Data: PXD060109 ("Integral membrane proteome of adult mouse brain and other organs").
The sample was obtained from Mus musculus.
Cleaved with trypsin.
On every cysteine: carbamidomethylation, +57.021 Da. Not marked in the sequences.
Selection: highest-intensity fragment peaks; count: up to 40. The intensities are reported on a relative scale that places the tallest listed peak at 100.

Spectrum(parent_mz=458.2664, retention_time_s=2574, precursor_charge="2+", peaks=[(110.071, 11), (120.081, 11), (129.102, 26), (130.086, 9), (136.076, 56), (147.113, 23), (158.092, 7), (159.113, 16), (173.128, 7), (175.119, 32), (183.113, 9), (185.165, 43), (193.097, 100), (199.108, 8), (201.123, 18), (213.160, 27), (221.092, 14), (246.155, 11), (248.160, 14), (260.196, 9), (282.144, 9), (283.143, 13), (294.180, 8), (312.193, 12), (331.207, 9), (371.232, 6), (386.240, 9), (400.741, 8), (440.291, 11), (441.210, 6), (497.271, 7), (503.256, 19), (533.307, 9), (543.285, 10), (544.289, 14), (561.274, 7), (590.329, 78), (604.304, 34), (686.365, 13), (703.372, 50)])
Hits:
1) LVVTGAEAR: 0.99
Molecular formula: C39H70N12O13
Precursor mass error: -0.3 ppm
Explained intensity: 29%
Cleavages seen: 5 of 8
Protein: STE20-like serine/threonine-protein kinase (Slk, O54988)
Neutral mass: 914.518 Da
Annotated peaks: y1-NH3 158.092, y1 175.119, a2 185.165, b2 213.160, y2 246.155, y5 503.256, y6 604.304, y7 703.372